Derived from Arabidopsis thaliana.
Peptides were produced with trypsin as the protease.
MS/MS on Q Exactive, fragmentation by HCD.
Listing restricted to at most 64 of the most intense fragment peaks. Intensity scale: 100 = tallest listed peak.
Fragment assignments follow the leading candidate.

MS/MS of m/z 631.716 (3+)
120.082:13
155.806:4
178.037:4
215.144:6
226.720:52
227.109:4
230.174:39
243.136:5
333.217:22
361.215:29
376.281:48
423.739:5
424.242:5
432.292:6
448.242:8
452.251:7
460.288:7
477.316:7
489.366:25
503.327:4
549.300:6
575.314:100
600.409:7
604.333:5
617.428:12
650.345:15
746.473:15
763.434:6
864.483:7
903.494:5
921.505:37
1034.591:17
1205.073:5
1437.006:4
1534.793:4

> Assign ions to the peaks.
{"tag ion": 230.17, "y1": 376.28, "b1": 448.24, "y2": 489.37, "b2": 549.30, "y3-NH3": 600.41, "y3": 617.43, "b3": 650.35, "y4": 746.47, "b4": 763.43, "b5": 864.48, "b6-H2O": 903.49, "b6": 921.51, "b7": 1034.59}

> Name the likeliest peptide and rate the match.
(tmt)-W(diox)TTLTGLLEQLK(tmt)
Certainty: strong, 90%

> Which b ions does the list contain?
b1, b2, b3, b4, b5, b6 and b7.